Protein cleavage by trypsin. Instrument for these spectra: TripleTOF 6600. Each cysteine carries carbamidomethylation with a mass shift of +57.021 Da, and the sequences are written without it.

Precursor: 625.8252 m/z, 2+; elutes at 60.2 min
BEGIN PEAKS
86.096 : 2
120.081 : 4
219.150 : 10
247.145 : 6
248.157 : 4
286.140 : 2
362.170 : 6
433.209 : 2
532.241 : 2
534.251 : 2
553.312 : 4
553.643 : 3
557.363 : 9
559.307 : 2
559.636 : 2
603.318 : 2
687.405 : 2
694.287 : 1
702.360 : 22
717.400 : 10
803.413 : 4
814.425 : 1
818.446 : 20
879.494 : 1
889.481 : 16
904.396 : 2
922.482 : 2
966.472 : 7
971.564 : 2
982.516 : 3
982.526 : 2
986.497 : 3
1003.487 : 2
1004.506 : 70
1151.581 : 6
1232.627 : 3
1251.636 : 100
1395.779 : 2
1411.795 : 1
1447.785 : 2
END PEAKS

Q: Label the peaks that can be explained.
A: 248.157 is y2 +TK, 557.363 is y5 +PLV, 717.400 is y6 +C, 818.446 is y7 +T, 889.481 is y8 +A, 1004.506 is y9 +D, 1151.581 is y10 +F, 247.145 is b2 +VF, 362.170 is b3 +D, 433.209 is b4 +A, 534.251 is b5 +T, 694.287 is b6 +C, 1003.487 is b9 +PLV, 986.497 is y9-H2O, 219.150 is a2, 86.096 is immonium L/I, 120.081 is immonium F

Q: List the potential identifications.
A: VFDATCPLVTK
Probability correct: 99%